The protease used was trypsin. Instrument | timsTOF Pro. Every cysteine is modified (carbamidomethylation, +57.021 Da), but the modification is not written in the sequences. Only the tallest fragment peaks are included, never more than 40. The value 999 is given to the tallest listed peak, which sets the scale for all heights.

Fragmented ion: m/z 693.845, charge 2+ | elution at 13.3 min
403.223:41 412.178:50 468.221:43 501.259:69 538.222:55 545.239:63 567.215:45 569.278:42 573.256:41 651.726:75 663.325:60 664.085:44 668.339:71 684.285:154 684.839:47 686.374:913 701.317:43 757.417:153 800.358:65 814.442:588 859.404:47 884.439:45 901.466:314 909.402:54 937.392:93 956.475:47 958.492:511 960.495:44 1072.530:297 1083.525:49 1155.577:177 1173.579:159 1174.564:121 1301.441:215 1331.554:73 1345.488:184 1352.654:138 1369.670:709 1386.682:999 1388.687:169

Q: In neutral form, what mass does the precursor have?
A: 1385.675 Da. Working: subtract the proton mass 1.00728 from the m/z, then multiply by 2.

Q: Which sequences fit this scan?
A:
1) GGVTNGSGAPSVVER, 99%

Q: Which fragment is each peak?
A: p 1386.682 | y6 686.374 | y8 814.442 | y10 958.492 | y9 901.466 | y11 1072.530 | y12-H2O 1155.577 | y12 1173.579 | b9-NH3 684.285 | y7 757.417 | b5-NH3 412.178 | b13 1083.525 | p-H2O++ 684.839 | y9-NH3 884.439 | b9 701.317 | b6-H2O 468.221 | b7 573.256 | y3 403.223

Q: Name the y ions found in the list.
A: y3, y6, y7, y8, y9, y10, y11 and y12.